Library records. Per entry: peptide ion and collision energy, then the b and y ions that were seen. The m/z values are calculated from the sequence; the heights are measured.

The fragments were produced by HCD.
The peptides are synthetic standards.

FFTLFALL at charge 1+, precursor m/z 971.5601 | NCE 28
245.186 37 y2
295.144 48 b2
396.192 100 b3
509.276 58 b4
656.344 27 b5
727.381 54 b6

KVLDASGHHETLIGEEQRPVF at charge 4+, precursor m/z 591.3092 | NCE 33
166.086 100 y1
228.171 10 b2
265.155 4 y2
323.687 2 y5++
341.255 6 b3
362.207 13 y3
388.208 3 y6++
392.532 9 b11+++
456.282 8 b4
473.249 11 b9++
481.241 2 y8++
486.928 1 b14+++
518.309 22 y4
527.319 4 b5
537.783 29 y9++
588.294 69 b11++
594.325 2 y10++
644.848 59 y11++
646.367 35 y5
667.676 8 b18+++
671.372 1 b7
700.027 2 b19+++
701.378 12 b13++
729.889 12 b14++
733.050 6 b20+++
775.410 23 y6
794.410 6 b15++
808.431 6 b8
858.931 1 b16++
904.452 5 y7
945.490 2 b9
961.474 21 y8

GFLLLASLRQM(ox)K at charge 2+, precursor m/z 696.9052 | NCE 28
205.097 24 b2
318.181 94 b3
431.265 47 b4
481.776 18 y8++
538.318 29 y9++
544.349 18 b5
578.308 12 y4
594.860 24 y10++
615.386 12 b6
691.392 18 y5
778.424 53 y6
849.461 100 y7
962.545 71 y8
971.604 12 b9
1075.629 24 y9